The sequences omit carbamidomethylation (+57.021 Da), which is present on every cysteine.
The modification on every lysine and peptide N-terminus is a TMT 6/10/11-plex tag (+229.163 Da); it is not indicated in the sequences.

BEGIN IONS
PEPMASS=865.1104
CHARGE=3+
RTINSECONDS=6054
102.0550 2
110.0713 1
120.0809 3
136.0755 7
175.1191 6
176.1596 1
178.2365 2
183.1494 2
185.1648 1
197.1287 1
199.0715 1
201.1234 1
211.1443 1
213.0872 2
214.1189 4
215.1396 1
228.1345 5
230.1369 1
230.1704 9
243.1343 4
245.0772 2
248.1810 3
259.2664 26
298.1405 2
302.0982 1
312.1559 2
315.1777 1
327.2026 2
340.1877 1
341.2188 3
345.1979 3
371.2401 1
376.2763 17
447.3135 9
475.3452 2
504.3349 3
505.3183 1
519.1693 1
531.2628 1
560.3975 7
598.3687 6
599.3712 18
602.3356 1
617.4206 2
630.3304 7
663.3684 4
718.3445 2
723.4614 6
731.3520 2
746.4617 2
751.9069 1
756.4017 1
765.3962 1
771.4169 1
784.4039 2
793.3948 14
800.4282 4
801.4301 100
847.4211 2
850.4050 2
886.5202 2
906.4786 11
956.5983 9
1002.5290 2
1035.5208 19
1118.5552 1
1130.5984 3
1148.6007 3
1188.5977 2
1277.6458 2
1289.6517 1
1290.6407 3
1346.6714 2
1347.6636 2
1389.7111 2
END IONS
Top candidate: N[Deamidated]EGVYLELESVDEYYLAK - 99%
Share of listed intensity explained: 33% | Bond coverage: 14 of 17 | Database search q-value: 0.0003 | Protein's organism: Bacillus subtilis | Order taken from the database: E2-G3, S10-V11, D12-E13
Identified fragments: b7 at 1035.5208; y1 at 376.2763; b5 at 793.3948; b6 at 906.4786; y2 at 447.3135; intact tag at 230.1704; b4 at 630.3304; y3 at 560.3975; imm(Y) at 136.0755; y4 at 723.4614; b8 at 1148.6007; y7 at 1130.5984; b1 at 345.1979; b9 at 1277.6458; y5 at 886.5202; b10-17 at 1347.6636; imm(E) at 102.0550; b10-18 at 1346.6714; a4 at 602.3356; a5 at 765.3962; b3 at 531.2628

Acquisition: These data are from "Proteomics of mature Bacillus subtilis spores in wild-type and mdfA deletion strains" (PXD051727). Biological source: Bacillus subtilis PY79. Conditions of this sample: strain: PY79; material: mature spores; extract: high pH reversed-phase peptide fraction; fraction: 1. The peptides result from digestion with trypsin. The peptides were measured on Orbitrap Fusion.